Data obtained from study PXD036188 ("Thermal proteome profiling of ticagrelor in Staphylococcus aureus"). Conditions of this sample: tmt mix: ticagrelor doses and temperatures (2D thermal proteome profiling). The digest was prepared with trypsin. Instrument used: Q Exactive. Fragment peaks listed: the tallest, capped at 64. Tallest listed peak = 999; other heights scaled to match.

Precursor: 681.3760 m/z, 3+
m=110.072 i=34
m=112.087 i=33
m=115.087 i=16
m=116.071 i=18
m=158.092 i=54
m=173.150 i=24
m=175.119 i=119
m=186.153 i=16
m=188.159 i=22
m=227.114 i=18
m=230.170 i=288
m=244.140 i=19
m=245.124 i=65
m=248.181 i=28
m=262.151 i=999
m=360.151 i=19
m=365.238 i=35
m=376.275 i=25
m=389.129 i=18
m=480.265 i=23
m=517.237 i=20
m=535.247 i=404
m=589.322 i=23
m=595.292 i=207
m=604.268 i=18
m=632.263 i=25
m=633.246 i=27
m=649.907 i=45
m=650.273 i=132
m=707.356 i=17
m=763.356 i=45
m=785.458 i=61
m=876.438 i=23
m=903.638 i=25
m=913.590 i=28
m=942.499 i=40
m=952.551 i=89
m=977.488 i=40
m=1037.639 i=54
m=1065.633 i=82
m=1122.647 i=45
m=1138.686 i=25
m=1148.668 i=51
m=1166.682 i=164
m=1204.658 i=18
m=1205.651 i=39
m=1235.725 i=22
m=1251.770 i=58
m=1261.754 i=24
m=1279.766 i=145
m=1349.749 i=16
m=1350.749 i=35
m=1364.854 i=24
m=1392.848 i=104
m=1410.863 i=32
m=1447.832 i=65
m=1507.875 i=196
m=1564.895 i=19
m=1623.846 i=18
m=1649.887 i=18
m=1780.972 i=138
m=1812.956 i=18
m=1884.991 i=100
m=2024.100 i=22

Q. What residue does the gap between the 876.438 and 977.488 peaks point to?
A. A difference of 101.050 is observed; it matches threonine (T), residue mass 101.048.

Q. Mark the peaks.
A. 175.119 [y1], 262.151 [y2], 535.247 [y5], 650.273 [y6], 763.356 [y7], 876.438 [y8], 977.488 [y9], 1447.832 [y11], 1649.887 [y13], 480.265 [b2], 595.292 [b3], 952.551 [b4], 1065.633 [b5], 1166.682 [b6], 1279.766 [b7], 1392.848 [b8], 1507.875 [b9], 1564.895 [b10], 1780.972 [b12], 158.092 [y1-NH3], 244.140 [y2-H2O], 245.124 [y2-NH3], 360.151 [y3-NH3], 517.237 [y5-H2O], 632.263 [y6-H2O], 633.246 [y6-NH3], 1148.668 [b6-H2O], 1261.754 [b7-H2O], 365.238 [a1], 1037.639 [a5], 1138.686 [a6], 1251.770 [a7], 1364.854 [a8], 389.129 [internal-N[Deamidated]GTD], 112.087 [imm R-NH3], 230.170 [whole tag]

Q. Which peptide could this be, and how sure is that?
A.
1) [TMT6plex]-YSDK[TMT6plex]ITLLN[Deamidated]GTDSR 0.99

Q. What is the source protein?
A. Uncharacterized hydrolase SAV2581 (SAV2581, Q99R57), residues 218 to 231.

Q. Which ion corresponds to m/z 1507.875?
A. The peak at m/z 1507.875 is the ion b9, which here means the first 9 residues (YSDKITLLN), charge 1+.

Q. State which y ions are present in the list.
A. y1, y2, y5, y6, y7, y8, y9, y11 and y13.

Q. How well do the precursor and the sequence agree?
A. Taking 681.3772 as the calculated m/z, the error equals -1.7 ppm.